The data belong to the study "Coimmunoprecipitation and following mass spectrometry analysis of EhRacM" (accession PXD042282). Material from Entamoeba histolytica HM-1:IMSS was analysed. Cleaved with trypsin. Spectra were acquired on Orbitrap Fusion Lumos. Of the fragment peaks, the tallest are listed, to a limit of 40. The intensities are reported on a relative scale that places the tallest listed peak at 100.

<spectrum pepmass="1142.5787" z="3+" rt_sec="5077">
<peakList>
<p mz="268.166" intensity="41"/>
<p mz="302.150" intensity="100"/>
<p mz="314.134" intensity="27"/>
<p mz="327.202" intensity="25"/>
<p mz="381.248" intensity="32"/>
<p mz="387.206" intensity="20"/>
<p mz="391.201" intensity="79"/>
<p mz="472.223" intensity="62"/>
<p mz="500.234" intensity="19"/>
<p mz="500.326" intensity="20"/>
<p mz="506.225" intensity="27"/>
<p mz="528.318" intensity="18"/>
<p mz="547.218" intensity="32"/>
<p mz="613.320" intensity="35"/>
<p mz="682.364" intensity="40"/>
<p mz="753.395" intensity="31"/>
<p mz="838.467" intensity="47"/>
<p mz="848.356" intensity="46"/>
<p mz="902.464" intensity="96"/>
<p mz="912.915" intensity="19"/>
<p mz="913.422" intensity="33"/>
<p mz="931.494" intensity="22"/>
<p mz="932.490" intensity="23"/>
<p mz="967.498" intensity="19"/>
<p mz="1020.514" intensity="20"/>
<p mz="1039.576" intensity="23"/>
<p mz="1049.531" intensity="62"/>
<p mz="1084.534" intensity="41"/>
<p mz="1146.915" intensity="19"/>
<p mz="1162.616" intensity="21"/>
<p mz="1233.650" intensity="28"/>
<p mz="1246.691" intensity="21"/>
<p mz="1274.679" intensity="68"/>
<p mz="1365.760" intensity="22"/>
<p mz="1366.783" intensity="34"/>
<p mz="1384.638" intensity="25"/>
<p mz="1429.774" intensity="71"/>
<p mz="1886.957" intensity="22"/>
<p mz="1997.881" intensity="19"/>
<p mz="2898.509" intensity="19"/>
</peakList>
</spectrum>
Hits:
1) TETAPIPM[+15.9949]QVPLAVDSSNEPVALFPVTVDPM[+15.9949]K, probability 0.90
Modifications: oxidation on M8 and oxidation on M31
Chemical formula: C152H245N35O50S2
Monoisotopic mass: 3424.7146 Da
Explained intensity: 51%
Cleavages seen: 10 of 31
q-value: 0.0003
Peak annotations:
268.166: internal PVA
314.134: b3-H2O
327.202: y3-CH4SO
381.248: internal VPLA
391.201: y3
472.223: internal PM[+15.9949]QV
500.234: b5
506.225: y4
528.318: internal PVALF
613.320: b6
838.467: y8-CH4SO
902.464: y8
1049.531: y9
1084.534: b10
1162.616: y10
1233.650: y11
1429.774: y13